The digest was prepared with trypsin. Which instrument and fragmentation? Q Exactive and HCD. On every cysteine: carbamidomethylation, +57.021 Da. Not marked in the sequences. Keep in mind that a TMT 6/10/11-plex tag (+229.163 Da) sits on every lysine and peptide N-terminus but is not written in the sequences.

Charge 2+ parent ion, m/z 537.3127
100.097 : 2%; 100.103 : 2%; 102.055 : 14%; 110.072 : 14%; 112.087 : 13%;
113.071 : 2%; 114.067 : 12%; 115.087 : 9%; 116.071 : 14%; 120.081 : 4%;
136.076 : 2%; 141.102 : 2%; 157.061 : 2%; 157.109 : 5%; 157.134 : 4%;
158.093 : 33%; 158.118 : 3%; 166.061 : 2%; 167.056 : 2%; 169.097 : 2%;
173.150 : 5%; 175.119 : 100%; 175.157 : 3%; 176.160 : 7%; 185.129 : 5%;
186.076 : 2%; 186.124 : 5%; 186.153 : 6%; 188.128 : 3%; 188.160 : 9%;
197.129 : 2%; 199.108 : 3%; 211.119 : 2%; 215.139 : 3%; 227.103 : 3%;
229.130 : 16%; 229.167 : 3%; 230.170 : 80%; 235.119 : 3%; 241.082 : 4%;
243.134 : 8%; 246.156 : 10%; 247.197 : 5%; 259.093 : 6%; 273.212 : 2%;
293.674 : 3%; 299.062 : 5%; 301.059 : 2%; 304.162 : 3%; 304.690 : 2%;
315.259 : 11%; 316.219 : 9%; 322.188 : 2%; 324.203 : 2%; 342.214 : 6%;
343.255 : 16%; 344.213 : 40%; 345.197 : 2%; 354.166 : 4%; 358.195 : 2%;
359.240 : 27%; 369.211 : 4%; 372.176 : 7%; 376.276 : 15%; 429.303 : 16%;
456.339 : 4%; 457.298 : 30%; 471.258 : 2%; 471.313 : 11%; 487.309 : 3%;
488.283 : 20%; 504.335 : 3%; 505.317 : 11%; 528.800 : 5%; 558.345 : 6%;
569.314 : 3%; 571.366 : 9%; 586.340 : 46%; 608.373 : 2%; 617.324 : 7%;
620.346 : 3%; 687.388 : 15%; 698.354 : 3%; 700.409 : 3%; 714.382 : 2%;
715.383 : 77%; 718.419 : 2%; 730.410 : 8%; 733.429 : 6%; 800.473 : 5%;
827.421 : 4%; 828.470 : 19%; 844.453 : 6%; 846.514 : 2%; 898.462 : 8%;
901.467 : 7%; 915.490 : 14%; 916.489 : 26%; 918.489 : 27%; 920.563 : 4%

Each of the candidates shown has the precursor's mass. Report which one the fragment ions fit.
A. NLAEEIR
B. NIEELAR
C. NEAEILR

B, sequence NIEELAR. Number of matched b and y ions: 5 for A, 11 for B and 3 for C.

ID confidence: secure, 99%
What each peak is: {"y1": 175.119, "tag ion": 230.170, "b4": 715.383, "b3": 586.340, "b1": 344.213, "y1-17": 158.093, "b2": 457.298, "y3": 359.240, "y4": 488.283, "b5": 828.470, "y2-17": 229.130, "a2": 429.303, "a4": 687.388, "immonium E": 102.055, "immonium R-17": 112.087, "y2": 246.156, "a1": 316.219, "y6": 730.410, "internal IE": 243.134, "y5": 617.324, "internal IEE": 372.176, "internal EE": 259.093, "y3-17": 342.214, "a3": 558.345, "y1-18": 157.109, "internal LA": 185.129, "a5": 800.473, "precursor-17^2": 528.800, "internal EE-18": 241.082, "internal LA-28": 157.134, "internal IEE-18": 354.166, "b4-17": 698.354, "internal IE-28": 215.139, "b3-17": 569.314, "y4-17": 471.258}